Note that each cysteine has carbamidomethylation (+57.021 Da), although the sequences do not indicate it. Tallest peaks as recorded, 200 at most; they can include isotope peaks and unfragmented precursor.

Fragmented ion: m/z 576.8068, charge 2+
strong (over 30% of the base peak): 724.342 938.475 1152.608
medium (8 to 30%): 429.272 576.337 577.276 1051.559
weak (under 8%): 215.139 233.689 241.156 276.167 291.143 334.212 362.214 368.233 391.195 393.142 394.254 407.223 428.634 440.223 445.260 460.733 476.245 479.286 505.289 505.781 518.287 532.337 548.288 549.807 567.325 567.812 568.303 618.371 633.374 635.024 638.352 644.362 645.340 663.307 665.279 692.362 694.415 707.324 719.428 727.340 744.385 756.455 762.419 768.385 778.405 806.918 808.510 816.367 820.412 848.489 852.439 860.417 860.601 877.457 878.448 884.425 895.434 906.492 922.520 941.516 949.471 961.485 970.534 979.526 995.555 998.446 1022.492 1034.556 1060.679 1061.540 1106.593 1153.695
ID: TLK[+86.0368]FWDTR (confidence 90%)
Mods: hydroxyisobutyrylation on K3 | Precursor error: +1.3 ppm | Matched intensity: 72% | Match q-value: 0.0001 | Order taken from the database: F4-W5, T7-R8
Identified fragments: 215.139 = b2; 276.167 = y2; 391.195 = y3; 429.272 = b3; 460.733 = y6-H2O(2+); 548.288 = internal K[+86.0368]FW; 724.342 = y5; 762.419 = b5; 860.417 = b6-NH3; 938.475 = y6; 1051.559 = y7; 1152.608 = precursor

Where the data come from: Sample source (organism): Mus musculus. Recorded for this sample: material: kidney. The enzyme used for digestion was trypsin. The instrument was timsTOF Pro. Peaks come from MaxQuant's processed lists, in which most multiply charged fragments are given as 1+.